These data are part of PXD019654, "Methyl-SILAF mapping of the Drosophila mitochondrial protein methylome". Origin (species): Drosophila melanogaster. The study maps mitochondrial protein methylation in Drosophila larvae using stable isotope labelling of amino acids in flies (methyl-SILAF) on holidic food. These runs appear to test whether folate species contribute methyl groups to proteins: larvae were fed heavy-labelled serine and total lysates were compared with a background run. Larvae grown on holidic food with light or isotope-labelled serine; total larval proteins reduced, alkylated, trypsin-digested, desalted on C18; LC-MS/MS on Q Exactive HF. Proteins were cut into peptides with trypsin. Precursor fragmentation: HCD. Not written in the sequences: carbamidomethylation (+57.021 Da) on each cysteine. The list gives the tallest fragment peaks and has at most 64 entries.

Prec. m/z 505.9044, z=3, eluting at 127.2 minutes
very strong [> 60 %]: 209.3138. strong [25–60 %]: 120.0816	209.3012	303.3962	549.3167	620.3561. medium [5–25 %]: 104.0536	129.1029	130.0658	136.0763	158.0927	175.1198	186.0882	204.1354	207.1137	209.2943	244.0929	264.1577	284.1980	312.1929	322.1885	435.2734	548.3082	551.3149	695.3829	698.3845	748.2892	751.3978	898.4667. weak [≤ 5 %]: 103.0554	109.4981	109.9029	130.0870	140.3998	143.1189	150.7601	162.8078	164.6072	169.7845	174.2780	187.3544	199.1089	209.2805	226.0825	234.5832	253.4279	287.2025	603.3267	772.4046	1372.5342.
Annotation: [(175.1198, "y1 +R"), (322.1885, "y2 +F"), (435.2734, "y3 +I"), (549.3167, "y4 +N"), (620.3561, "y5 +A"), (751.3978, "y6 +M"), (898.4667, "y7 +F"), (158.0927, "y1-NH3"), (603.3267, "y5-NH3"), (748.2892, "b7-NH3"), (104.0536, "imm(M)"), (120.0816, "imm(F)")]
Likeliest peptide: ASENESFMANIFR
Reliability: very high, 99%
Chemical formula: C65H98N18O22S; Calculated mass: 1514.6824 Da; Precursor error: +5.9 ppm; Intensity explained: 37%; Bond coverage: 7 of 12